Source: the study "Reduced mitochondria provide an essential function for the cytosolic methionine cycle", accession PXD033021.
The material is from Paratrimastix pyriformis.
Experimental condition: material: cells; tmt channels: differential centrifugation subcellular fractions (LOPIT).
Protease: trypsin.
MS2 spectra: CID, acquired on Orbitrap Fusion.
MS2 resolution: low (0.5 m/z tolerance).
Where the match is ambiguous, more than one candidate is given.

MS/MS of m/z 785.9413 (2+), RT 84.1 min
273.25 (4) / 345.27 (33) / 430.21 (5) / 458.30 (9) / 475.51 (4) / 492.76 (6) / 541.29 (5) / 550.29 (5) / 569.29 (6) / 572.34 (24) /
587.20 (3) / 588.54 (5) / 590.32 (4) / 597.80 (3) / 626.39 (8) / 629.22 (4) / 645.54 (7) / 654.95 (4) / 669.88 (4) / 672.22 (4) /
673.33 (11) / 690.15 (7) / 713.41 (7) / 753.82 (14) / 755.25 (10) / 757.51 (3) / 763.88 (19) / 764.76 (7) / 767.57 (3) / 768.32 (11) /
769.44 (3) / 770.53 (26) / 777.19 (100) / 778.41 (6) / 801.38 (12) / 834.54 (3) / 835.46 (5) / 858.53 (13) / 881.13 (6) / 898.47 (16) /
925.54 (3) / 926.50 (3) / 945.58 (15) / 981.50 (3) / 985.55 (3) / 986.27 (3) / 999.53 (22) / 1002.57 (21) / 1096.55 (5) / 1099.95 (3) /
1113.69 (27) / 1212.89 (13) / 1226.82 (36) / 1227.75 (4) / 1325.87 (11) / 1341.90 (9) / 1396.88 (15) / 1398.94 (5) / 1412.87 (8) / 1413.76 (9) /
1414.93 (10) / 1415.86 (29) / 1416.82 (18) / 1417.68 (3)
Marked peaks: y5 at 569.29, y6 at 626.39, y7 at 713.41, y8 at 770.53, y9 at 898.47, y10 at 999.53, y11 at 1113.69, y12 at 1226.82, b1 at 345.27, b2 at 458.30, b3 at 572.34, b4 at 673.33, b5 at 801.38, b6 at 858.53, b7 at 945.58, b8 at 1002.57, b10 at 1212.89, b11 at 1325.87, b12 at 1396.88, y10-H2O at 981.50, y11-NH3 at 1096.55, b8-NH3 at 985.55, a4 at 645.54, p-H2O++ at 777.19, y12 isotope at 1227.75
Best match: [TMT6plex]-DLNTQGSGPLLAR - firm
Mods: a TMT 6/10/11-plex tag on the N-terminus
Molecular formula: C64[13C]4H116N19[15N]O22
Theoretical neutral mass: 1569.8678 Da
Share of listed intensity explained: 63%
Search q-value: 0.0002
Protein match: Zinc-binding protein (PAPYR_12301, A0ABQ8U238)
Residues: 170-182
Species: Paratrimastix pyriformis
Order not shown by the fragments: P9-L10